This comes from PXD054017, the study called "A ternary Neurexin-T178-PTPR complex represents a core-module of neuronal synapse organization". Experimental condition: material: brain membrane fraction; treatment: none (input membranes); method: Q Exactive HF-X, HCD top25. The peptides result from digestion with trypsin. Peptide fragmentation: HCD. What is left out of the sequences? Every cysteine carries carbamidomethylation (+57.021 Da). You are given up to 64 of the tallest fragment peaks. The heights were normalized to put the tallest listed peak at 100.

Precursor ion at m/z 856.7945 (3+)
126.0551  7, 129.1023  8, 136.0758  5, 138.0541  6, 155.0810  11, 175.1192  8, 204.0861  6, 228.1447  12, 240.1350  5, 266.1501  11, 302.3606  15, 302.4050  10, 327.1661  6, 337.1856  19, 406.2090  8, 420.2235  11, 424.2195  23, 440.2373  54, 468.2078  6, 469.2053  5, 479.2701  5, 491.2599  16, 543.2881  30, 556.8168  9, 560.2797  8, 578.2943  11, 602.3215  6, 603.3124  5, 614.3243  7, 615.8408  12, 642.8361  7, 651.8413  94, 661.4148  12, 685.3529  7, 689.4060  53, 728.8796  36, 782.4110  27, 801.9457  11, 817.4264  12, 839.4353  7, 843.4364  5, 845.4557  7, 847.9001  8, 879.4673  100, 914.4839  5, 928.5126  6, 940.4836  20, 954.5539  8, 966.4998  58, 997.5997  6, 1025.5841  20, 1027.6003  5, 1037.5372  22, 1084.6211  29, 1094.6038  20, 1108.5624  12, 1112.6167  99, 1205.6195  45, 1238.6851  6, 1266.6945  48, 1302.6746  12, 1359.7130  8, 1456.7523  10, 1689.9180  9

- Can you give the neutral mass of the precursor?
  2567.362 Da; that is (m/z − 1.00728) times 3.

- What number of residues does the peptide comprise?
  28 residues in total.

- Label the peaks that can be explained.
  155.0810 is internal PG | 175.1192 is y1 | 228.1447 is b2 | 240.1350 is b5²⁺ | 266.1501 is internal APP | 327.1661 is internal PAAS | 337.1856 is internal PPAA | 420.2235 is internal PGPPA | 424.2195 is internal PPAAS | 440.2373 is y9²⁺ | 479.2701 is b5 | 491.2599 is internal PGPPAA | 543.2881 is y5 | 556.8168 is b12²⁺ | 603.3124 is y13²⁺ | 614.3243 is y6 | 642.8361 is y14-H2O²⁺ | 651.8413 is y14²⁺ | 661.4148 is a7 | 685.3529 is y7 | 689.4060 is b7 | 728.8796 is y16²⁺ | 782.4110 is y8 | 801.9457 is b18²⁺ | 843.4364 is y19²⁺ | 845.4557 is b19²⁺ | 879.4673 is y9 | 940.4836 is y21²⁺ | 954.5539 is b10 | 966.4998 is y10 | 997.5997 is a11 | 1025.5841 is b11 | 1037.5372 is y11 | 1084.6211 is a12 | 1094.6038 is b12-H2O | 1108.5624 is y12 | 1112.6167 is b12 | 1205.6195 is y13 | 1238.6851 is a14 | 1266.6945 is b14 | 1302.6746 is y14 | 1359.7130 is y15 | 1456.7523 is y16 | 1689.9180 is b19

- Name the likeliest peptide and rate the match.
    RAPPGPLPPAASPGPPAASPPAAPSSPR (confidence 0.99)